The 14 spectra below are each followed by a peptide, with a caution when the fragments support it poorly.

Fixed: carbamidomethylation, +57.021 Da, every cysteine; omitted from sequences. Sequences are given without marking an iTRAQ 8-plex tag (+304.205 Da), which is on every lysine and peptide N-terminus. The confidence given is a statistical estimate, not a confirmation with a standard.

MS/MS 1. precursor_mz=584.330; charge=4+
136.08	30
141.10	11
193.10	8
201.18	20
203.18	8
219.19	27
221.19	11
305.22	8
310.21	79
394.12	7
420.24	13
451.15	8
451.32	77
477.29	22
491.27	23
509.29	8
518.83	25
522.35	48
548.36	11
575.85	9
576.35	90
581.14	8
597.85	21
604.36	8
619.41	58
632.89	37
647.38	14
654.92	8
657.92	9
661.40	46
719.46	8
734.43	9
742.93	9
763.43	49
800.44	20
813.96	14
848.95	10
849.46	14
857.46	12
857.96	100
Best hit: DAIKDIGYDDPAK isolated at M+1
Assignment confidence: 99%
Assigned peaks:
136.08	30	Y immonium
141.10	11	n/a
193.10	8	n/a
201.18	20	n/a
203.18	8	n/a
219.19	27	n/a
221.19	11	n/a
305.22	8	cleaved tag
310.21	79	y3^2
394.12	7	int(YDD)
420.24	13	b1
451.15	8	int(GYDD)
451.32	77	y1
477.29	22	n/a
491.27	23	b2
509.29	8	n/a
518.83	25	b4^2
522.35	48	y2
548.36	11	n/a
575.85	9	n/a
576.35	90	b5^2
581.14	8	n/a
597.85	21	n/a
604.36	8	b3
619.41	58	y3
632.89	37	b6^2
647.38	14	n/a
654.92	8	n/a
657.92	9	n/a
661.40	46	b7^2
719.46	8	n/a
734.43	9	y4
742.93	9	b8^2
763.43	49	n/a
800.44	20	b9^2
813.96	14	n/a
848.95	10	b10-H2O^2
849.46	14	y5
857.46	12	n/a
857.96	100	b10^2

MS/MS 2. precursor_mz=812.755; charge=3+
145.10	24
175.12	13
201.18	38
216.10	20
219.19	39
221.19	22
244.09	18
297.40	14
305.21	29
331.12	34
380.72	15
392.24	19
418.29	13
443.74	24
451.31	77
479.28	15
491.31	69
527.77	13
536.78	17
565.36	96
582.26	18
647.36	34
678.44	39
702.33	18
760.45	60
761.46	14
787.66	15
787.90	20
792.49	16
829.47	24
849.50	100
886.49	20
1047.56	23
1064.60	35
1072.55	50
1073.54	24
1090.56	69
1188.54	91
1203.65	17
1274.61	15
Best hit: SVSS[Phospho]LSGADLASQGNLNK
Assignment confidence: 65%
Other possibilities: SVS[Phospho]SLSGADLASQGNLNK [25%]; SVSSLS[Phospho]GADLASQGNLNK [5%]
Assigned peaks under the best match:
145.10	24	n/a
175.12	13	n/a
201.18	38	n/a
216.10	20	int(SQ)
219.19	39	n/a
221.19	22	n/a
244.09	18	int(GAD)
297.40	14	n/a
305.21	29	cleaved tag
331.12	34	int(SGAD)
380.72	15	n/a
392.24	19	b1
418.29	13	n/a
443.74	24	n/a
451.31	77	y1
479.28	15	n/a
491.31	69	b2
527.77	13	n/a
536.78	17	n/a
565.36	96	y2
582.26	18	n/a
647.36	34	b4-H3PO4
678.44	39	y3
702.33	18	n/a
760.45	60	b5-H3PO4
761.46	14	n/a
787.66	15	n/a
787.90	20	n/a
792.49	16	y4
829.47	24	n/a
849.50	100	y5
886.49	20	n/a
1047.56	23	y7-NH3
1064.60	35	y7
1072.55	50	n/a
1073.54	24	n/a
1090.56	69	b9-H3PO4
1188.54	91	b9
1203.65	17	b10-H3PO4
1274.61	15	n/a

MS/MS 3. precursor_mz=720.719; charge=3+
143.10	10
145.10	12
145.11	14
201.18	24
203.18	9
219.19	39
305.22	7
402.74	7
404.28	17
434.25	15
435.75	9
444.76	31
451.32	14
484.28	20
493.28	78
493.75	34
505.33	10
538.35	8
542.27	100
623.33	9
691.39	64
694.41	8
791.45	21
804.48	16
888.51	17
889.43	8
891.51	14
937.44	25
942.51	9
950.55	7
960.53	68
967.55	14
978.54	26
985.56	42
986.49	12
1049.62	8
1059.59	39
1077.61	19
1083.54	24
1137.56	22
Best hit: VTADLSSVPPPSS[Phospho]SK
Assignment confidence: 55%
Other possibilities: VTADLSSVPPPS[Phospho]SSK [35%]; VTADLSSVPPPSSS[Phospho]K [10%]
Assigned peaks under the best match:
143.10	10	n/a
145.10	12	n/a
145.11	14	n/a
201.18	24	n/a
203.18	9	n/a
219.19	39	n/a
305.22	7	cleaved tag
402.74	7	n/a
404.28	17	b1
434.25	15	n/a
435.75	9	n/a
444.76	31	y6-H3PO4^2
451.32	14	y1
484.28	20	n/a
493.28	78	y7-H3PO4^2
493.75	34	y6^2
505.33	10	b2
538.35	8	y2
542.27	100	y7^2
623.33	9	n/a
691.39	64	b4
694.41	8	y4-H3PO4
791.45	21	y5-H3PO4
804.48	16	b5
888.51	17	y6-H3PO4
889.43	8	y5
891.51	14	b6
937.44	25	n/a
942.51	9	n/a
950.55	7	a7
960.53	68	b7-H2O
967.55	14	n/a
978.54	26	b7
985.56	42	y7-H3PO4
986.49	12	y6
1049.62	8	a8
1059.59	39	b8-H2O
1077.61	19	b8
1083.54	24	y7
1137.56	22	n/a

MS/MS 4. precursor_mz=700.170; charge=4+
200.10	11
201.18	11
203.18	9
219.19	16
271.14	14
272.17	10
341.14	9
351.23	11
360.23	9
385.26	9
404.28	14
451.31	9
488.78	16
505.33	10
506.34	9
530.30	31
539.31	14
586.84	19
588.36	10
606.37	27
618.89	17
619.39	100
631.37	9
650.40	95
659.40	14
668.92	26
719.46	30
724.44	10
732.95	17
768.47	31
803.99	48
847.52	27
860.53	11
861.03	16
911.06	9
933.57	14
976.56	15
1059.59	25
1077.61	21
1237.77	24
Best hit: VTTLQETLAAQVPEKQK isolated at M+1
Assignment confidence: 99%
Assigned peaks:
200.10	11	int(AQ)
201.18	11	n/a
203.18	9	n/a
219.19	16	n/a
271.14	14	int(AAQ)
272.17	10	n/a
341.14	9	n/a
351.23	11	n/a
360.23	9	n/a
385.26	9	n/a
404.28	14	b1
451.31	9	y1
488.78	16	n/a
505.33	10	b2
506.34	9	y3^2
530.30	31	n/a
539.31	14	n/a
586.84	19	n/a
588.36	10	b3-H2O
606.37	27	b3
618.89	17	n/a
619.39	100	y5^2
631.37	9	n/a
650.40	95	n/a
659.40	14	int(PEK)
668.92	26	y6^2
719.46	30	b4
724.44	10	y7-NH3^2
732.95	17	y7^2
768.47	31	y8^2
803.99	48	y9^2
847.52	27	b5
860.53	11	y10^2
861.03	16	y10^2+i
911.06	9	y11^2
933.57	14	n/a
976.56	15	b6
1059.59	25	b7-H2O
1077.61	21	b7
1237.77	24	y5

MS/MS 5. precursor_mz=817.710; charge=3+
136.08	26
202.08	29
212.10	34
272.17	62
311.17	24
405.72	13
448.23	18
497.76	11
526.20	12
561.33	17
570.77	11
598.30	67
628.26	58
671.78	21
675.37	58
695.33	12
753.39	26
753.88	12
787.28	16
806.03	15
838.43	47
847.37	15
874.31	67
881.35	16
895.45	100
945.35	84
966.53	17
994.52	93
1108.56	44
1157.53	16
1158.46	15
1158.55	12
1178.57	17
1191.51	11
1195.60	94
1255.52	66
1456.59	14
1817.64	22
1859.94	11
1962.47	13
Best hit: no reliable match

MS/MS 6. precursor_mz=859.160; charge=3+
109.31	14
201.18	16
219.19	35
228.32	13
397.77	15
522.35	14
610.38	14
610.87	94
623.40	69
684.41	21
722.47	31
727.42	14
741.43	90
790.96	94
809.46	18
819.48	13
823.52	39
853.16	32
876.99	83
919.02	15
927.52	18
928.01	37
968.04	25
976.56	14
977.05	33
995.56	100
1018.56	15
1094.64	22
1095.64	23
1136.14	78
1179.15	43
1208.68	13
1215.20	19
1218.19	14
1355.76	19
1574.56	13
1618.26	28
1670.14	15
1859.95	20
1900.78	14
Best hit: GKPLTDFNVGDTVTAK
Assignment confidence: 99%
Assigned peaks:
109.31	14	n/a
201.18	16	n/a
219.19	35	n/a
228.32	13	n/a
397.77	15	b2^2
522.35	14	y2
610.38	14	n/a
610.87	94	b6^2
623.40	69	y3
684.41	21	b7^2
722.47	31	y4
727.42	14	n/a
741.43	90	b8^2
790.96	94	b9^2
809.46	18	n/a
819.48	13	b10^2
823.52	39	y5
853.16	32	parent-H2O^3
876.99	83	b11^2
919.02	15	n/a
927.52	18	b12^2
928.01	37	b12^2+i
968.04	25	b13-H2O^2
976.56	14	n/a
977.05	33	b13^2
995.56	100	y7
1018.56	15	b14-H2O^2
1094.64	22	y8
1095.64	23	y8+i
1136.14	78	n/a
1179.15	43	n/a
1208.68	13	y9
1215.20	19	n/a
1218.19	14	n/a
1355.76	19	y10
1574.56	13	n/a
1618.26	28	n/a
1670.14	15	n/a
1859.95	20	n/a
1900.78	14	n/a

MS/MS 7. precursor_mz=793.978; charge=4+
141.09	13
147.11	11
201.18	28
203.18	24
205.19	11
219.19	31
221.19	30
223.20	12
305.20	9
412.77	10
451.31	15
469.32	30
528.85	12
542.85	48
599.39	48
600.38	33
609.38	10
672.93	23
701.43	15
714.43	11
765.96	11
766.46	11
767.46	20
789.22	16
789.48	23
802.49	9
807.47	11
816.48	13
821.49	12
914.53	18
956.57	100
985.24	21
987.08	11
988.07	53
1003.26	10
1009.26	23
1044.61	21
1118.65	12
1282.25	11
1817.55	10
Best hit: SKLFIFGETLLDKGTGTK isolated at M+1
Assignment confidence: 99%
Assigned peaks:
141.09	13	n/a
147.11	11	n/a
201.18	28	n/a
203.18	24	n/a
205.19	11	n/a
219.19	31	n/a
221.19	30	n/a
223.20	12	n/a
305.20	9	n/a
412.77	10	b2^2
451.31	15	y1
469.32	30	b3^2
528.85	12	n/a
542.85	48	b4^2
599.39	48	b5^2
600.38	33	y6^2
609.38	10	y3
672.93	23	b6^2
701.43	15	b7^2
714.43	11	y8^2
765.96	11	b8^2
766.46	11	b8^2+i
767.46	20	y5
789.22	16	parent-H2O^4
789.48	23	parent-NH3^4
802.49	9	b13^3
807.47	11	b9-H2O^2
816.48	13	b9^2
821.49	12	y10^2
914.53	18	y12^2
956.57	100	n/a
985.24	21	n/a
987.08	11	b12^2
988.07	53	y13^2
1003.26	10	n/a
1009.26	23	n/a
1044.61	21	y14^2
1118.65	12	n/a
1282.25	11	b15^2
1817.55	10	n/a

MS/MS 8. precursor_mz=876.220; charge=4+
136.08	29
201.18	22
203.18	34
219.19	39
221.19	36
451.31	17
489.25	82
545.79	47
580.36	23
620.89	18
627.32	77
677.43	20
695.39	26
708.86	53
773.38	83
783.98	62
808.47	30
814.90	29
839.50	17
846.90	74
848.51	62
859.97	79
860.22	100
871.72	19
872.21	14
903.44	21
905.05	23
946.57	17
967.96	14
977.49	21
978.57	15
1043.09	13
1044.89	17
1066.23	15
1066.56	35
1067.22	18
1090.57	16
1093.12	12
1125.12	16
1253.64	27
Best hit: TREGNDLYYEM[Oxidation]IEGGVIKIDEK isolated at M+1
Assignment confidence: 99%
Assigned peaks:
136.08	29	Y immonium
201.18	22	n/a
203.18	34	n/a
219.19	39	n/a
221.19	36	n/a
451.31	17	y1
489.25	82	b6^2
545.79	47	b7^2
580.36	23	y2
620.89	18	y5^2
627.32	77	b8^2
677.43	20	y6^2
695.39	26	y3
708.86	53	b9^2
773.38	83	b10^2
783.98	62	y9^2
808.47	30	y4
814.90	29	n/a
839.50	17	y10-H2O^2
846.90	74	b11^2
848.51	62	y10^2
859.97	79	parent-CH4SO^4
860.22	100	parent-CH4SO^4+i
871.72	19	parent-NH3^4
872.21	14	n/a
903.44	21	b12^2
905.05	23	y11^2
946.57	17	y12-CH4SO^2
967.96	14	b13^2
977.49	21	b6
978.57	15	y12^2
1043.09	13	y13^2
1044.89	17	n/a
1066.23	15	n/a
1066.56	35	n/a
1067.22	18	n/a
1090.57	16	b7
1093.12	12	n/a
1125.12	16	n/a
1253.64	27	b8

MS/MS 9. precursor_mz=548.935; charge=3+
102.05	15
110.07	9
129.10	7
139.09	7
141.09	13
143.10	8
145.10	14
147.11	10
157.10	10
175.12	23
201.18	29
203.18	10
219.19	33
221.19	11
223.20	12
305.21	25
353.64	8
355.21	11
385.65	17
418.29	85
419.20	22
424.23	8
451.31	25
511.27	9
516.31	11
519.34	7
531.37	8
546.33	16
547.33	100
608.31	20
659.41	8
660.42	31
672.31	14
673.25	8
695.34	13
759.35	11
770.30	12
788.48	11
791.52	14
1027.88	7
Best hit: LELQSPS[Phospho]SPM[Oxidation]R
Assignment confidence: 55%
Other possibilities: LELQSPSS[Phospho]P[Oxidation]MR [35%]; LELQSPS[Phospho]SP[Oxidation]MR [5%]
Assigned peaks under the best match:
102.05	15	E immonium
110.07	9	n/a
129.10	7	n/a
139.09	7	n/a
141.09	13	n/a
143.10	8	n/a
145.10	14	n/a
147.11	10	n/a
157.10	10	n/a
175.12	23	y1
201.18	29	n/a
203.18	10	n/a
219.19	33	n/a
221.19	11	n/a
223.20	12	n/a
305.21	25	cleaved tag
353.64	8	y6-CH4SO^2
355.21	11	y3-CH4SO
385.65	17	y6^2
418.29	85	b1
419.20	22	y3
424.23	8	n/a
451.31	25	n/a
511.27	9	n/a
516.31	11	n/a
519.34	7	a2
531.37	8	n/a
546.33	16	n/a
547.33	100	b2
608.31	20	n/a
659.41	8	n/a
660.42	31	b3
672.31	14	y6-H3PO4
673.25	8	y5
695.34	13	n/a
759.35	11	y7-H3PO4
770.30	12	y6
788.48	11	b4
791.52	14	n/a
1027.88	7	n/a

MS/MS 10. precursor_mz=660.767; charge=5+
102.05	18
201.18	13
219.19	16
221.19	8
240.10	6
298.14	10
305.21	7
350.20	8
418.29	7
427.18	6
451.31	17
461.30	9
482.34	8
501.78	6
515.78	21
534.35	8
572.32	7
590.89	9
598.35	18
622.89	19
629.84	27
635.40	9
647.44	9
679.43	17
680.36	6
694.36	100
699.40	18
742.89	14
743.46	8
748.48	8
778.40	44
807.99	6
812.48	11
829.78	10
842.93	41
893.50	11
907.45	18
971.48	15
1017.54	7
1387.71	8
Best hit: LVNFDHIDEPAEEQLKLTM[Oxidation]K isolated at M+1
Assignment confidence: 99%
Assigned peaks:
102.05	18	E immonium
201.18	13	n/a
219.19	16	n/a
221.19	8	n/a
240.10	6	n/a
298.14	10	int(EPA)
305.21	7	cleaved tag
350.20	8	y3^2
418.29	7	b1
427.18	6	int(EPAE)
451.31	17	y1
461.30	9	n/a
482.34	8	n/a
501.78	6	n/a
515.78	21	b6^2
534.35	8	y2-CH4SO
572.32	7	b7^2
590.89	9	y5-CH4SO^2
598.35	18	y2
622.89	19	y5^2
629.84	27	b8^2
635.40	9	y3-CH4SO
647.44	9	y6-CH4SO^2
679.43	17	y6^2
680.36	6	n/a
694.36	100	b9^2
699.40	18	y3
742.89	14	b10^2
743.46	8	y7^2
748.48	8	y4-CH4SO
778.40	44	b11^2
807.99	6	y8^2
812.48	11	y4
829.78	10	b16^3
842.93	41	b12^2
893.50	11	b5
907.45	18	b13^2
971.48	15	b14^2
1017.54	7	n/a
1387.71	8	b9

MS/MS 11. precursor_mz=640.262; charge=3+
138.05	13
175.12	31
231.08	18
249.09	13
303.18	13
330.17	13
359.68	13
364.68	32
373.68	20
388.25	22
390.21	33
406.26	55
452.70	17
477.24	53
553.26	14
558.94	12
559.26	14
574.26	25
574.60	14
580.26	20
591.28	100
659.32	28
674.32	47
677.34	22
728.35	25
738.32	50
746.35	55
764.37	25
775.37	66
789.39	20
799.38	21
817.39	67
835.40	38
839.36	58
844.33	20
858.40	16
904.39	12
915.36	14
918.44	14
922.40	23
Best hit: TSS[Phospho]DSAM[Oxidation]TM[Oxidation]NSSQR
Assignment confidence: 60%
Other possibilities: TS[Phospho]SDSAM[Oxidation]TM[Oxidation]NSSQR [25%]; T[Phospho]SSDSAM[Oxidation]TM[Oxidation]NSSQR [5%]
Assigned peaks under the best match:
138.05	13	n/a
175.12	31	y1
231.08	18	int(M[Oxidation]T-H2O)
249.09	13	int(M[Oxidation]T)
303.18	13	y2
330.17	13	n/a
359.68	13	n/a
364.68	32	n/a
373.68	20	n/a
388.25	22	n/a
390.21	33	y3
406.26	55	b1
452.70	17	n/a
477.24	53	y4
553.26	14	n/a
558.94	12	n/a
559.26	14	n/a
574.26	25	y5-NH3
574.60	14	n/a
580.26	20	n/a
591.28	100	y5
659.32	28	n/a
674.32	47	y6-CH4SO
677.34	22	b4-H3PO4
728.35	25	n/a
738.32	50	y6
746.35	55	n/a
764.37	25	b5-H3PO4
775.37	66	y7-CH4SO
789.39	20	n/a
799.38	21	n/a
817.39	67	n/a
835.40	38	b6-H3PO4
839.36	58	y7
844.33	20	b5-H2O
858.40	16	n/a
904.39	12	n/a
915.36	14	n/a
918.44	14	n/a
922.40	23	y8-CH4SO

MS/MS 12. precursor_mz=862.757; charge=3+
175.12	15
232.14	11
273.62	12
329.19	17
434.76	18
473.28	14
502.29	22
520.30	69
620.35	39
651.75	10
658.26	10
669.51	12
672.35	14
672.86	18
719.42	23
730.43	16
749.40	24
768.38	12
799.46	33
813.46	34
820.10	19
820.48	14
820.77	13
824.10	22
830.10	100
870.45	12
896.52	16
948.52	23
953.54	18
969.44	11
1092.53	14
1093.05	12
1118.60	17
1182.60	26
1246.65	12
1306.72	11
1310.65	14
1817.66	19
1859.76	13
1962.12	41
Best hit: SQPLS[Phospho]PGPQQSM[Oxidation]QTVFGAIGR
Assignment confidence: 99%
Assigned peaks:
175.12	15	y1
232.14	11	y2
273.62	12	n/a
329.19	17	n/a
434.76	18	n/a
473.28	14	y5
502.29	22	b2-H2O
520.30	69	b2
620.35	39	y6
651.75	10	n/a
658.26	10	n/a
669.51	12	n/a
672.35	14	n/a
672.86	18	n/a
719.42	23	y7
730.43	16	b4
749.40	24	n/a
768.38	12	y14^2
799.46	33	b5-H3PO4
813.46	34	n/a
820.10	19	n/a
820.48	14	y8
820.77	13	n/a
824.10	22	n/a
830.10	100	parent-H3PO4^3
870.45	12	n/a
896.52	16	b6-H3PO4
948.52	23	y9
953.54	18	b7-H3PO4
969.44	11	n/a
1092.53	14	n/a
1093.05	12	n/a
1118.60	17	y11-CH4SO
1182.60	26	y11
1246.65	12	y12-CH4SO
1306.72	11	b10-H3PO4
1310.65	14	y12
1817.66	19	n/a
1859.76	13	n/a
1962.12	41	n/a

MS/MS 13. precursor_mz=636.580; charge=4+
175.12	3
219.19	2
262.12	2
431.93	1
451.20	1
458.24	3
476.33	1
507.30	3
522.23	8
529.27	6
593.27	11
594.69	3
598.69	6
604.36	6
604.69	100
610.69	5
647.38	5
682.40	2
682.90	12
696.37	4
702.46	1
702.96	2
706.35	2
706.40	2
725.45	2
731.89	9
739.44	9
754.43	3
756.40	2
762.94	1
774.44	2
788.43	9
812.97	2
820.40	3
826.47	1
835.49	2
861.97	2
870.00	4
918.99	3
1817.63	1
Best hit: unknown

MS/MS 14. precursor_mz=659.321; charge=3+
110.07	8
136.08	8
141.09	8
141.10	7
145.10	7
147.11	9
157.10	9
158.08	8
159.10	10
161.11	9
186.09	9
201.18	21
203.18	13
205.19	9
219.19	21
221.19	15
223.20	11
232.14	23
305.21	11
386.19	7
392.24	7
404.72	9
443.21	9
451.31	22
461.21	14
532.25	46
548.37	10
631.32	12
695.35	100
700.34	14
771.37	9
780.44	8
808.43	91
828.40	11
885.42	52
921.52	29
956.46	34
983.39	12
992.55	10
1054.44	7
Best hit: STSDLLAGGAS[Phospho]VANDGR isolated at M+1
Assignment confidence: 99%
Assigned peaks:
110.07	8	n/a
136.08	8	n/a
141.09	8	n/a
141.10	7	n/a
145.10	7	n/a
147.11	9	n/a
157.10	9	n/a
158.08	8	n/a
159.10	10	n/a
161.11	9	n/a
186.09	9	int(AN)
201.18	21	n/a
203.18	13	n/a
205.19	9	n/a
219.19	21	n/a
221.19	15	n/a
223.20	11	n/a
232.14	23	y2
305.21	11	n/a
386.19	7	y8-H3PO4^2
392.24	7	b1
404.72	9	n/a
443.21	9	n/a
451.31	22	n/a
461.21	14	y4
532.25	46	y5
548.37	10	n/a
631.32	12	y6
695.35	100	b4
700.34	14	y7-H3PO4
771.37	9	y8-H3PO4
780.44	8	a5
808.43	91	b5
828.40	11	y9-H3PO4
885.42	52	y10-H3PO4
921.52	29	b6
956.46	34	y11-H3PO4
983.39	12	y10
992.55	10	b7
1054.44	7	y11

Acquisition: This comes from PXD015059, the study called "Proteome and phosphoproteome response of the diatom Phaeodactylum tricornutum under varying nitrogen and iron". The sample was taken from Phaeodactylum tricornutum. The diatom Phaeodactylum tricornutum was grown under varying iron levels over a diel cycle, or under short-term nitrogen changes with different nitrogen sources. The proteome and phosphoproteome were profiled with iTRAQ labelling to find phosphorylation changes tied to nutrient status. Acquired on LTQ Orbitrap Velos.